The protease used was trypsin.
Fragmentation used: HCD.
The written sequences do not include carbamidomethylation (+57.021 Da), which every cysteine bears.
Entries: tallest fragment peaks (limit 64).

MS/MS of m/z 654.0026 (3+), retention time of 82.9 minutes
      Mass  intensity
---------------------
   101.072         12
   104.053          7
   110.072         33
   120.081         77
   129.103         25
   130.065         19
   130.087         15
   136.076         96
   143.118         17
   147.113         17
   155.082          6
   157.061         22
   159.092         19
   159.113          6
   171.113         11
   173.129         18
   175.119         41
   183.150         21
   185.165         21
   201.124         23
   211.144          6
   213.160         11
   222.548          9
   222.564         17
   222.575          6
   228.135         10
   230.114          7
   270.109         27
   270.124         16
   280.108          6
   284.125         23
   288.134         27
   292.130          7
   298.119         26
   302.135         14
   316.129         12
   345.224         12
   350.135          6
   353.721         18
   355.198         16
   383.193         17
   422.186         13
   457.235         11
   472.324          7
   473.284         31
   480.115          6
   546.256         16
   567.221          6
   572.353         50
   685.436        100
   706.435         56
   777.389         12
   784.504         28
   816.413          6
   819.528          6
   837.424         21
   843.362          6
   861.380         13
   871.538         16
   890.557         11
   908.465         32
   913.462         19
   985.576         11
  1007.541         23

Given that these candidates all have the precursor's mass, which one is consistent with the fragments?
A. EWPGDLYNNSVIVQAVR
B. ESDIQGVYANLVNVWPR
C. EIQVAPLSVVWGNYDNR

It's A: EWPGDLYNNSVIVQAVR. Matching the b and y ions to the spectrum gives 10 for A, 1 for B and 2 for C.

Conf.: very strong, 99%
Peaks accounted for:
* 175.119 = y1
* 345.224 = y3
* 473.284 = y4
* 572.353 = y5
* 685.436 = y6
* 784.504 = y7
* 871.538 = y8
* 985.576 = y9
* 316.129 = b2
* 861.380 = b7
* 298.119 = b2-H2O
* 567.221 = b5-H2O
* 843.362 = b7-H2O
* 288.134 = a2
* 270.109 = int(PGD)
* 383.193 = int(PGDL)
* 546.256 = int(PGDLY)
* 101.072 = immonium Q
* 136.076 = immonium Y
* 159.092 = immonium W